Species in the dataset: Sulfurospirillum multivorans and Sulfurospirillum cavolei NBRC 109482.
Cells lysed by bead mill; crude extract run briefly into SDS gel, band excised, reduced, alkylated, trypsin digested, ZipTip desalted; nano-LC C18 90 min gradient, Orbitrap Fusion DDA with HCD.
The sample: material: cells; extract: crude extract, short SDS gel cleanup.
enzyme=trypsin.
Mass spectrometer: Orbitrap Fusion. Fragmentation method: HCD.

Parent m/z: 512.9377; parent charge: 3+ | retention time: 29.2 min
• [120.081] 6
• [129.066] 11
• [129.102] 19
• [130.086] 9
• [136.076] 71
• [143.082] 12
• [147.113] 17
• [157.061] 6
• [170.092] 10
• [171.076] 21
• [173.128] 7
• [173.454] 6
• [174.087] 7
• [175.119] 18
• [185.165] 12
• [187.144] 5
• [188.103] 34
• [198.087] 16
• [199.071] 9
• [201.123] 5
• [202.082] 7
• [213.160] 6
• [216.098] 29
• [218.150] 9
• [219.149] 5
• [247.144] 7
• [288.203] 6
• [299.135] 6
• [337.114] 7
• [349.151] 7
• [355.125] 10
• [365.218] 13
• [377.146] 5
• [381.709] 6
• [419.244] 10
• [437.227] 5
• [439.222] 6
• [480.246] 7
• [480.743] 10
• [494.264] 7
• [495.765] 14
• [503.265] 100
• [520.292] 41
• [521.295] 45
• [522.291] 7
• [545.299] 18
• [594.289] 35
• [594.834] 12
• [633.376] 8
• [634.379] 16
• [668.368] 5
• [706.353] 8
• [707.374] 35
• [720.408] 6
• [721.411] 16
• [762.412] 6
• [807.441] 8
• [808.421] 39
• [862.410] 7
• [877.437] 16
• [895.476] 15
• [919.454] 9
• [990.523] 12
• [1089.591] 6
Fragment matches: y9++ = 545.299; y1 = 175.119; y7 = 877.437; y8++ = 495.765; y8 = 990.523; y10++ = 594.834; a2 = 174.087; b2 = 202.082; b3 = 349.151; y7++ = 439.222; y6 = 762.412; imm(F) = 120.081; y9 = 1089.591; y6++ = 381.709; y11++ = 668.368
Call: NSFVVIDTDDKKR
How sure: confident
Chemical formula: C66H109N19O23 | Mass error: -2.0 ppm | Intensity explained: 15% | Cleavages seen: 7 of 12 | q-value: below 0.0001 | Protein match: DNA 3'-5' helicase (SMUL_2272, A0AA86E043) | Position in protein: 105-117 | Organism: Sulfurospirillum multivorans | Precursor neutral mass: 1535.791 Da | Residues whose order the peaks leave open: N1-S2, T8-K12
Further peaks fit a co-eluting peptide: NTTINDFAK (2+), giving y1 = 147.113; b2 = 216.098; y2 = 218.150; y3 = 365.218; y4 = 480.246; y5 = 594.289; y6 = 707.374; y7 = 808.421